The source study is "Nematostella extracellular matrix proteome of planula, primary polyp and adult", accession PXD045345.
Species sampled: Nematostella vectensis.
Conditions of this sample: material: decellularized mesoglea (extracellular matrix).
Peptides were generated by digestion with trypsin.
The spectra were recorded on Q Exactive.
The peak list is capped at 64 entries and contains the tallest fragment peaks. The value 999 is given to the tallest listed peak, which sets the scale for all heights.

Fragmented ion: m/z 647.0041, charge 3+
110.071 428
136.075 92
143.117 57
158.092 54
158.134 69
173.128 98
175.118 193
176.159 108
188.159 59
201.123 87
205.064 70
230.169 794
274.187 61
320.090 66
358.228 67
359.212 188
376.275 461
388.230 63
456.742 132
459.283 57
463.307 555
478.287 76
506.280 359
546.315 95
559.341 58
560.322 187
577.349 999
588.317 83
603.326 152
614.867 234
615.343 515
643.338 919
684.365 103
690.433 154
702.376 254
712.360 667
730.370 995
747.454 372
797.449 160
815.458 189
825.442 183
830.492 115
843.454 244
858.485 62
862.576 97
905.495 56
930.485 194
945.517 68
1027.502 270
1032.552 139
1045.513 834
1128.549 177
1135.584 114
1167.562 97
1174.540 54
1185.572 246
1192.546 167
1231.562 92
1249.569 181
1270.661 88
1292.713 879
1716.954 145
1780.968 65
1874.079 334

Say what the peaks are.
y1 +K(tmt): 376.275
y2 +S: 463.307
y3 +N: 577.349
y4 +L: 690.433
y5 +G: 747.454
b1 +(tmt)-E: 359.212
b2 +F: 506.280
b3 +H: 643.338
b4 +S: 730.370
b5 +L: 843.454
b6 +S: 930.485
b7 +D: 1045.513
b8 +M(ox): 1192.546
b9 +G: 1249.569
y3-H2O: 559.341
y3-NH3: 560.322
y6-CH4SO: 830.492
y7-CH4SO: 945.517
y8-CH4SO: 1032.552
b4-H2O: 712.360
b5-H2O: 825.442
b6-H2O(2+): 456.742
b7-H2O: 1027.502
b8-CH4SO: 1128.549
b8-H2O: 1174.540
b9-CH4SO: 1185.572
b9-H2O: 1231.562
a2: 478.287
a3: 615.343
a4: 702.376
a5: 815.458
int SL-CO: 173.128
int SL: 201.123
int M(ox)G: 205.064
int DM(ox)G: 320.090
imm H: 110.071
cleaved tag: 230.169

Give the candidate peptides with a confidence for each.
(tmt)-EFHSLSDM(ox)GLNSK(tmt)
How sure: 99%

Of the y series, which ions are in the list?
y1, y2, y3, y4 and y5.

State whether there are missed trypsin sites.
None present.

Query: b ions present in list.
b1, b2, b3, b4, b5, b6, b7, b8 and b9.

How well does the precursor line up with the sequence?
The error is -0.9 ppm relative to the theoretical m/z of 647.0047.